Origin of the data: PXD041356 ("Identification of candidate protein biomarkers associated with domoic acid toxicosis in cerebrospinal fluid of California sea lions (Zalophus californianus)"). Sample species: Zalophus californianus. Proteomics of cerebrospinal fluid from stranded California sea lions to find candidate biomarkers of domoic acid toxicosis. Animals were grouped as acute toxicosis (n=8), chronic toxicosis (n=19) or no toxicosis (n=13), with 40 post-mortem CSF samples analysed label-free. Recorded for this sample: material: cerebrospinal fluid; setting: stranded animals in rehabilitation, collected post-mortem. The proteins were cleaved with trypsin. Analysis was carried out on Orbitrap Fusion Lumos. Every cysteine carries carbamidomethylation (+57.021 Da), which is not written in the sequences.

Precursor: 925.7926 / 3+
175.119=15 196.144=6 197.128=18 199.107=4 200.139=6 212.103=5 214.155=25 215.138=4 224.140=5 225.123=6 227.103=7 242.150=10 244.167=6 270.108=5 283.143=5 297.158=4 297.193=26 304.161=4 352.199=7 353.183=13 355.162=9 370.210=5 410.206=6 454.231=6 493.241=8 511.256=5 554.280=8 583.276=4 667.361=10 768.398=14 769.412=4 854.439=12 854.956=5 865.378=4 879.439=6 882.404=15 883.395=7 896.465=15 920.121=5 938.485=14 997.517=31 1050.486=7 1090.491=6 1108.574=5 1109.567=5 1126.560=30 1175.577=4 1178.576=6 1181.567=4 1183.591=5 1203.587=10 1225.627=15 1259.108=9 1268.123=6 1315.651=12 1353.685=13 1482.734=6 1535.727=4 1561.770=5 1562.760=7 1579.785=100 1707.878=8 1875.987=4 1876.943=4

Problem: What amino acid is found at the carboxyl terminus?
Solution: The residue is arginine (R).

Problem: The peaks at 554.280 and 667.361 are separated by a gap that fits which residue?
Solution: Here the gap is 113.081, a match for leucine or isoleucine (L/I) with its residue mass of 113.084.

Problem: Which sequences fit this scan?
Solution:
1. QLQGTEENPAKPEQVETQTLTMFR 99%

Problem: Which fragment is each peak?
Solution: y13 = 1579.785 | y8 = 997.517 | y9 = 1126.560 | int(PAK) = 297.193 | a2 = 214.155 | int(TL-H2O) = 197.128 | y1 = 175.119 | y7 = 896.465 | b8-H2O = 882.404 | y10 = 1225.627 | y16++ = 938.485 | y6 = 768.398 | y11 = 1353.685 | b3-NH3 = 353.183 | y14++ = 854.439 | y23-NH3++ = 1315.651 | y21++ = 1203.587 | b2 = 242.150 | y5 = 667.361 | int(PEQ) = 355.162 | y22-NH3++ = 1259.108 | y14 = 1707.878 | y4 = 554.280 | b10-H2O = 1050.486 | y13-NH3 = 1562.760 | int(PE) = 227.103 | b3-H2O = 352.199 | b2-NH3 = 225.123 | int(PEQV) = 454.231 | int(AK) = 200.139 | y12 = 1482.734 | b11-H2O = 1178.576 | y7-NH3 = 879.439 | b4-NH3 = 410.206 | b2-H2O = 224.140 | b3 = 370.210 | int(NPA) = 283.143 | prec-NH3+++ = 920.121 | y13-H2O = 1561.770 | int(NP) = 212.103 | b5-NH3 = 511.256 | int(PEQVE) = 583.276 | y16 = 1875.987 | int(TL) = 215.138 | int(PE-CO) = 199.107

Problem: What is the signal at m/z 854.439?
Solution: Ion: y14++. m/z: 854.439. Corresponds to the last 14 residues (KPEQVETQTLTMFR), charge 2+.

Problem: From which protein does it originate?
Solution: Perilipin (PLIN3, A0A6J2CI79), residues 331 to 354.

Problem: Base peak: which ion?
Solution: Assignment for m/z 1579.785: y13, i.e. the last 13 residues (PEQVETQTLTMFR), charge 1+.